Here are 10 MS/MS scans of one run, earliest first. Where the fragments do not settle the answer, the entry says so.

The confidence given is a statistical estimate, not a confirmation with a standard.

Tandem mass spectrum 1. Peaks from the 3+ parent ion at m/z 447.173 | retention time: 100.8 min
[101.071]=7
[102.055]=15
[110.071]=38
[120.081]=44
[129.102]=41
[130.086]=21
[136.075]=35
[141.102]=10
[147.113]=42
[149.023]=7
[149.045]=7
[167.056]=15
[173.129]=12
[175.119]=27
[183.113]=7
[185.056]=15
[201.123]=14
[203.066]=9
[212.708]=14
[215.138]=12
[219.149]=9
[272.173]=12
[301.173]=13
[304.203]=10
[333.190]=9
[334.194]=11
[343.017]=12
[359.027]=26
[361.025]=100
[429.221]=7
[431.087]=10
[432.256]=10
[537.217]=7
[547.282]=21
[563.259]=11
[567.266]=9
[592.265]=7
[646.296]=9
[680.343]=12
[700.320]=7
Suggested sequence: DDC(cm)TFHQC(cm)VR (toss-up); or GAGDC(cm)SDEEVDGK (long shot)
Annotated peaks, assuming the first:
- 175.119: y1
- 563.259: y4
- 700.320: y5
- 203.066: a2
- 101.071: immonium Q
- 110.071: immonium H
- 120.081: immonium F

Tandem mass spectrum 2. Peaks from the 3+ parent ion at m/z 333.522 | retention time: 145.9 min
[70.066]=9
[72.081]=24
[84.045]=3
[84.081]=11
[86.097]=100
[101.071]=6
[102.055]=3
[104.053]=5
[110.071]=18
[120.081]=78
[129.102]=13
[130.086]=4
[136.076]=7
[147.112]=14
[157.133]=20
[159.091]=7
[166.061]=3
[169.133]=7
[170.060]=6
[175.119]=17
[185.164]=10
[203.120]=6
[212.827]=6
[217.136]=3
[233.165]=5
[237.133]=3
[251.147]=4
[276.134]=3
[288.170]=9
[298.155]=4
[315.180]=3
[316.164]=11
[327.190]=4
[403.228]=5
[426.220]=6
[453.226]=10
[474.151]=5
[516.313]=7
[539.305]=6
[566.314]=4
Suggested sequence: unidentified

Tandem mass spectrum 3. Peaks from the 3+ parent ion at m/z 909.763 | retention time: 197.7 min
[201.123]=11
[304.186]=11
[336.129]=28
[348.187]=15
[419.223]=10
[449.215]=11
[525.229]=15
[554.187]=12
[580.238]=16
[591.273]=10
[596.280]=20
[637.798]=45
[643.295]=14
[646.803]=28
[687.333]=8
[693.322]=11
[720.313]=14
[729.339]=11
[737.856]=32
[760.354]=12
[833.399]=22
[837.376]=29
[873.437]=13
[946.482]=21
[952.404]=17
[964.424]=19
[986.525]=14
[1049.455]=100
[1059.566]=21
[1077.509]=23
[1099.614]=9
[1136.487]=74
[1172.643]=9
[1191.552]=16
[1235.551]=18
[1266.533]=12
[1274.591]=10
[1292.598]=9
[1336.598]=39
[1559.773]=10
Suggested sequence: TN(-nh3)HIGHTGYLNTVTVSPDGSLC(cm)ASGGK (likely)
Annotated peaks:
- 348.187: y4
- 419.223: y5
- 580.238: y6
- 693.322: y7
- 837.376: y9
- 952.404: y10
- 1049.455: y11
- 525.229: y11 2+
- 1136.487: y12
- 1235.551: y13
- 1336.598: y14
- 336.129: b3
- 449.215: b4
- 643.295: b6
- 964.424: b9
- 1077.509: b10
- 1191.552: b11
- 596.280: b11 2+
- 1292.598: b12
- 646.803: b12 2+
- 760.354: y16-NH3 2+
- 1274.591: b12-H2O
- 637.798: b12-H2O 2+
- 687.333: b13-H2O 2+
- 737.856: b14-H2O 2+
- 201.123: internal TV

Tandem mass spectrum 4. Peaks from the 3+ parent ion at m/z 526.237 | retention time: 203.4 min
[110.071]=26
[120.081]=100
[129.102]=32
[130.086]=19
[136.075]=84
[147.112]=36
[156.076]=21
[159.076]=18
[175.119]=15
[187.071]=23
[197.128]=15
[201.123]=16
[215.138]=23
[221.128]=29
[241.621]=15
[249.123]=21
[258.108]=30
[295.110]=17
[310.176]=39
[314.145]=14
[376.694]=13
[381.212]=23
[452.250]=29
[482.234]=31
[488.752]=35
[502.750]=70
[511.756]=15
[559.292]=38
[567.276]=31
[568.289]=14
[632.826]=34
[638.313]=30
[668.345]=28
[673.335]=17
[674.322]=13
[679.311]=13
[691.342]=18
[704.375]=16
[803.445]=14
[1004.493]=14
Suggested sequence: no reliable match

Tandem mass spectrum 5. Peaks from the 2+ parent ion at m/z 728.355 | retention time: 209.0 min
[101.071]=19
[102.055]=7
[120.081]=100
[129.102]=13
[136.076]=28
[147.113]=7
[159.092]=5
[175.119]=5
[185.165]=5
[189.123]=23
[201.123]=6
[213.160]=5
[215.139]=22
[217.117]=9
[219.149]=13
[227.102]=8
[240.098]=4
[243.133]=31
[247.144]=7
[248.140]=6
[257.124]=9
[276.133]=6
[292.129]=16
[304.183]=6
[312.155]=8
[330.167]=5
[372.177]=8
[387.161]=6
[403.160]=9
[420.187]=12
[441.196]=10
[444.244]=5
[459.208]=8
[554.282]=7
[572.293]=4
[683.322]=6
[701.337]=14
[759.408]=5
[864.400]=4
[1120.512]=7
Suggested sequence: LEESLEYQQFVA (near certain)
Modified residues: none
Explained intensity: 81%
Annotated peaks:
- 189.123: y2
- 243.133: b2
- 372.177: b3
- 459.208: b4
- 572.293: b5
- 701.337: b6
- 864.400: b7
- 1120.512: b9
- 441.196: b4-H2O
- 554.282: b5-H2O
- 683.322: b6-H2O
- 215.139: a2
- 201.123: internal SL
- 219.149: internal FV-CO
- 247.144: internal FV
- 248.140: internal QF-CO
- 257.124: internal QQ
- 276.133: internal QF
- 292.129: internal YQ
- 312.155: internal ESL-H2O
- 330.167: internal ESL
- 420.187: internal YQQ
- 101.071: immonium Q
- 102.055: immonium E
- 120.081: immonium F
- 136.076: immonium Y

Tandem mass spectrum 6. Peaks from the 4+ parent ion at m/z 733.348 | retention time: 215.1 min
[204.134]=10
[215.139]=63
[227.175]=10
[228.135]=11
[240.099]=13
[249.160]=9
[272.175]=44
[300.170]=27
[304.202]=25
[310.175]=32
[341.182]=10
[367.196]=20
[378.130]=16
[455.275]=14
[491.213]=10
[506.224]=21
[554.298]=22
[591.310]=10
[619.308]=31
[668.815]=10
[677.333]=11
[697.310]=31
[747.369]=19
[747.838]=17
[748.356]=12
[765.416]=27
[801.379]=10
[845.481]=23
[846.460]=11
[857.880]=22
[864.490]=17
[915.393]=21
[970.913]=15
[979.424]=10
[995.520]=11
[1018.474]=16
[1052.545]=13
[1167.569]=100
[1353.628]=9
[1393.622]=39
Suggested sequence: LIKDDFLQQN(deam)GYTPYDRFC(cm)PFYK (very likely)
Modified residues: deamidation on N10 and carboxymethylation on C19
Explained intensity: 36%
Annotated peaks:
- 310.175: y2
- 554.298: y4
- 1018.474: y7
- 1393.622: y10
- 697.310: y10 2+
- 747.838: y11 2+
- 857.880: y13 2+
- 915.393: y14 2+
- 979.424: y15 2+
- 227.175: b2
- 845.481: b7
- 970.913: y15-NH3 2+
- 378.130: internal DDF
- 491.213: internal DDFL
- 506.224: internal KDDF

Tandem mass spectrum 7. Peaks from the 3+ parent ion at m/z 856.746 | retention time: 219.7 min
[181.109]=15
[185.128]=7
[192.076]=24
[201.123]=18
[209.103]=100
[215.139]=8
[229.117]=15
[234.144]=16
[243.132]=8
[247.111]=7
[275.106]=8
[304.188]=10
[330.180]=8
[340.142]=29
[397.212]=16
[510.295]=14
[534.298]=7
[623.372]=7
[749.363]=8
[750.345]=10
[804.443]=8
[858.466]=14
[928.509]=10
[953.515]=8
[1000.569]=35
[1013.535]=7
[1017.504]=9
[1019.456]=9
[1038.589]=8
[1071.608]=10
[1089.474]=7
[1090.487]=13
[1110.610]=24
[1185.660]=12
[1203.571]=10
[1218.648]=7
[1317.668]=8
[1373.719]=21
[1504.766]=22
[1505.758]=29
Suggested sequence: LEYEQKVSSVSASSPEEWRNSR (long shot)
Annotated peaks:
- 1017.504: y18 2+
- 243.132: b2
- 215.139: a2

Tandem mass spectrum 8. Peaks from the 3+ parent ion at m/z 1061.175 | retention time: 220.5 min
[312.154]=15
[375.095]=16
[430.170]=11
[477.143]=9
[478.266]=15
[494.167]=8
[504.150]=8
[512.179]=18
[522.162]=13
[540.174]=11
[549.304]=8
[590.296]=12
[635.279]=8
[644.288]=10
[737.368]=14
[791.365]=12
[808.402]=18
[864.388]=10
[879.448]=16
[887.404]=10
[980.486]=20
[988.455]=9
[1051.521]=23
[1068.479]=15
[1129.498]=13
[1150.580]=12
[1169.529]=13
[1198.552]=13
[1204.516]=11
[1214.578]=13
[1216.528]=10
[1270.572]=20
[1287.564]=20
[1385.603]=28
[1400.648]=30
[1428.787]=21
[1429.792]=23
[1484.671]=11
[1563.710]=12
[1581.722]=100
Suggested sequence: DIKEKLC(cm)YVALDFEQEM(ox)ATAASSSSLEK selected as M+1 (very likely)
Modified residues: carboxymethylation on C7 and oxidation on M17
Explained intensity: 19%
Annotated peaks:
- 737.368: y7
- 808.402: y8
- 879.448: y9
- 980.486: y10
- 1198.552: y12
- 1051.521: b8
- 1150.580: b9
- 791.365: y8-NH3

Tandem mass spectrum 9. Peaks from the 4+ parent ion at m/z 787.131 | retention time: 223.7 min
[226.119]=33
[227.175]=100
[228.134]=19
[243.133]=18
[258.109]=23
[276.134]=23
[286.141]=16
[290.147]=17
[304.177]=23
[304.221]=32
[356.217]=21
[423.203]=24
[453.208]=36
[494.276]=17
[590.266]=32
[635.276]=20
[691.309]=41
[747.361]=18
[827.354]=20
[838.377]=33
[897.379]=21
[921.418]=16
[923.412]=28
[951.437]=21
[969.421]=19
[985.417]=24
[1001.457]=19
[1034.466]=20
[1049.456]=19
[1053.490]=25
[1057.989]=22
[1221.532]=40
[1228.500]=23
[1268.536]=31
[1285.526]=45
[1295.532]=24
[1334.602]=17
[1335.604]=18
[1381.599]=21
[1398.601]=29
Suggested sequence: LLEMNLMHAPQVADAILGN(deam)QM(ox)FTHYDR (likely); or LLEMNLMHAPQVADAILGNQ(deam)M(ox)FTHYDR (long shot)
Annotated peaks, assuming the first:
- 290.147: y2
- 453.208: y3
- 590.266: y4
- 691.309: y5
- 838.377: y6
- 985.417: y7
- 1228.500: y9
- 1285.526: y10
- 1398.601: y11
- 227.175: b2
- 356.217: b3
- 921.418: y7-CH4SO
- 1221.532: y10-CH4SO
- 1334.602: y11-CH4SO
- 226.119: internal PQ
- 228.134: internal NL
- 243.133: internal LE
- 258.109: internal ADA
- 286.141: internal VAD
- 1335.604: y11-CH4SO 13C

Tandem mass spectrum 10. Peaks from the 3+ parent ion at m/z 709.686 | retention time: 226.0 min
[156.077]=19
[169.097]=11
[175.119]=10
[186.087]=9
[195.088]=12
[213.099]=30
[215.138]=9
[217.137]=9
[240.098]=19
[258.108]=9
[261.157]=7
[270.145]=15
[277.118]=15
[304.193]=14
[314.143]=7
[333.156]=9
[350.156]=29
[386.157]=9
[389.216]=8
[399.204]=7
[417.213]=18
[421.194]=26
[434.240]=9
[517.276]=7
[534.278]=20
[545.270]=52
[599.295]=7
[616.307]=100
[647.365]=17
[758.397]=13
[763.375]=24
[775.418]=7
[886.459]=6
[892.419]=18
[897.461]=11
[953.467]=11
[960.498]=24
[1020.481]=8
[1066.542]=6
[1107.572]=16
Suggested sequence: MIIEGC(cm)EILLDTSQTFVR selected as M+1 (toss-up)
Annotated peaks:
- 175.119: y1
- 953.467: y8
- 1066.542: y9
- 217.137: a2

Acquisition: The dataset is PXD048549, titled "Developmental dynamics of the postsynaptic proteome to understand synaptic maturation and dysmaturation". The study covers Callithrix jacchus and Mus musculus. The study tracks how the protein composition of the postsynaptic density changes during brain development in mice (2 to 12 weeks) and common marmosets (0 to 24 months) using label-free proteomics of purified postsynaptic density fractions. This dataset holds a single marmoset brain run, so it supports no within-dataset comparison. Recorded for this sample: health: normal; time: adult; extract: postsynaptic density fraction. The digest was prepared with trypsin. Run on Q Exactive HF-X, fragmented with HCD.